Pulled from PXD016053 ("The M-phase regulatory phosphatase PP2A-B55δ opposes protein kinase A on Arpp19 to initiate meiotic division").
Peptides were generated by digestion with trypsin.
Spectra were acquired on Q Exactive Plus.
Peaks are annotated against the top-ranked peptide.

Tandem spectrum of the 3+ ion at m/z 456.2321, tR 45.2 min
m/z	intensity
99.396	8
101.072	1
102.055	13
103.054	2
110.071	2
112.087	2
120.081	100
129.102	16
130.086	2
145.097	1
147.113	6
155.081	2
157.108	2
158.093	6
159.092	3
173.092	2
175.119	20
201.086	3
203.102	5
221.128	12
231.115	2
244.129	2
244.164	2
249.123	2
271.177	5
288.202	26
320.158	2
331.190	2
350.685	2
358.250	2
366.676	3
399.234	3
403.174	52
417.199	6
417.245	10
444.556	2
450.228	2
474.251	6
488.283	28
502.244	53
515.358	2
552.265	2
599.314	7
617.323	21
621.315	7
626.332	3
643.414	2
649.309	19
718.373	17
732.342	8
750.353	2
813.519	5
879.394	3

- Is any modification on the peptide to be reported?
  No modifications to list.

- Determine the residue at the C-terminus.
  Arginine (R)

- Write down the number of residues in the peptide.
  11 residues.

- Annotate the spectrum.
  imm. F at 120.081, b4 at 502.244, b3 at 403.174, y4 at 488.283, y2 at 288.202, y5 at 617.323, y1 at 175.119, b5 at 649.309, y6 at 718.373, imm. E at 102.055, internal-FT-CO at 221.128, y3 at 417.245, b6-H2O at 732.342, a5 at 621.315, y5-H2O at 599.314, a4 at 474.251, y1-NH3 at 158.093, y2-NH3 at 271.177, internal-EA at 201.086, b7 at 879.394, y3-H2O at 399.234, b6-H2O²⁺ at 366.676, imm. R-NH3 at 112.087, internal-FT at 249.123, y1-H2O at 157.108, internal-EA-CO at 173.092, b6 at 750.353, p-H2O³⁺ at 450.228, y6-H2O²⁺ at 350.685

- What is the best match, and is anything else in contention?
  - RMDVFTEAELR [almost certain]